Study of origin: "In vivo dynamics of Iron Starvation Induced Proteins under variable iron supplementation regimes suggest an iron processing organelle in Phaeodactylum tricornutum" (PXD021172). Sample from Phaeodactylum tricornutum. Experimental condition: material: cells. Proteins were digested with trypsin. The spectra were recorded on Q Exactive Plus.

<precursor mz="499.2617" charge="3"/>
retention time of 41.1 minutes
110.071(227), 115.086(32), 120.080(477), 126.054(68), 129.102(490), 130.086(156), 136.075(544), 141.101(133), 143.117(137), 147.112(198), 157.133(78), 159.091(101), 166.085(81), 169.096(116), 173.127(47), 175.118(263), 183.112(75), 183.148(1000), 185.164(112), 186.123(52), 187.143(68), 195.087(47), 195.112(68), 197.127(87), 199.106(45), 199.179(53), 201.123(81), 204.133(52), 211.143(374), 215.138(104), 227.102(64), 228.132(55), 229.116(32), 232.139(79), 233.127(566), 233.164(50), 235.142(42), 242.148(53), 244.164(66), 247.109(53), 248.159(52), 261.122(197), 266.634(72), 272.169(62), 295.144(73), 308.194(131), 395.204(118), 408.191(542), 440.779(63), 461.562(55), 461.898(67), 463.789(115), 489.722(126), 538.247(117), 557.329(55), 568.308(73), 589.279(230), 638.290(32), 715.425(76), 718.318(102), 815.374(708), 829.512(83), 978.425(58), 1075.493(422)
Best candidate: LPPIPYPEGHYGR
Est. probability: 0.99
PTMs: none
Chemical formula: C71H102N18O18
Mass error: +0.9 ppm
Intensity explained: 63%
Source protein: Uncharacterized protein (PTTT1_LOCUS42258, A0A8J9X5Q3)
Residues: 149-161
Order not fixed by the main ion series: none
Interpreted peaks: 110.071 is imm(H) | 136.075 is imm(Y) | 175.118 is y1 | 183.148 is a2 | 195.087 is internal GH | 195.112 is internal PP | 199.106 is internal PE-CO | 211.143 is b2 | 227.102 is internal PE | 232.139 is y2 | 233.127 is internal PY-CO | 261.122 is internal PY | 266.634 is y4^2+ | 295.144 is y5^2+ | 308.194 is b3 | 395.204 is y3 | 408.191 is y7^2+ | 461.562 is y12^3+ | 461.898 is y12^3+ isotope | 489.722 is y8^2+ | 538.247 is y9^2+ | 568.308 is internal PPIPY | 589.279 is y5 | 718.318 is y6 | 815.374 is y7 | 1075.493 is y9